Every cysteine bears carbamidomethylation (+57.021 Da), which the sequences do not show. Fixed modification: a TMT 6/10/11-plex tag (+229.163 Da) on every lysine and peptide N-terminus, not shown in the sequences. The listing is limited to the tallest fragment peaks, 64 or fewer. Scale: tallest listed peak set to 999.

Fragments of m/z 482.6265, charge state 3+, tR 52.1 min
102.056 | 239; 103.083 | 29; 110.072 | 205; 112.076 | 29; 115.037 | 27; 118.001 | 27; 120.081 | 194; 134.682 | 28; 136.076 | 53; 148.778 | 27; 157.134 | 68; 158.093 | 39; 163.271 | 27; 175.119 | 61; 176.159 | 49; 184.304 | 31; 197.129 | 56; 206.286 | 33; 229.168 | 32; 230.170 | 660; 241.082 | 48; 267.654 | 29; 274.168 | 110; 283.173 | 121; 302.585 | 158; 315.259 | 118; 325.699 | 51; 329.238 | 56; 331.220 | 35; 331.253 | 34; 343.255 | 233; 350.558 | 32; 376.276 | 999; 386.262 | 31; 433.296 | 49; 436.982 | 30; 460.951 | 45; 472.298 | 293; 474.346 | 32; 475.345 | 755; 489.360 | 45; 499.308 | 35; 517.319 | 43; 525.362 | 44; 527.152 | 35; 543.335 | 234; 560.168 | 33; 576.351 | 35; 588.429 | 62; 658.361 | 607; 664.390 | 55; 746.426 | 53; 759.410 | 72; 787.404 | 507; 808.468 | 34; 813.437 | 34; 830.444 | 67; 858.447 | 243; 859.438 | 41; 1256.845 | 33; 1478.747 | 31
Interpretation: LEADALEVK (toss-up); else LEADAELVK (toss-up)
Neutral mass: 1444.858 Da
Ion assignments (best match): imm E 102.06, intact tag 230.17, a1+ 315.26, b1+ 343.26, y1+ 376.28, b2+ 472.30, y2+ 475.35, b3+ 543.34, b4+ 658.36

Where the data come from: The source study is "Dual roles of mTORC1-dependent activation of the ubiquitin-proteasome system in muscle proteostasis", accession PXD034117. The analysed material came from Mus musculus. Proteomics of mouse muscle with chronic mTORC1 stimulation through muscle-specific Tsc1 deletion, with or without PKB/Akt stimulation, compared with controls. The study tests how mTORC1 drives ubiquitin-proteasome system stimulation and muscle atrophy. Experimental condition: material: skeletal muscle. For digestion, trypsin was used. Source instrument: Q Exactive HF.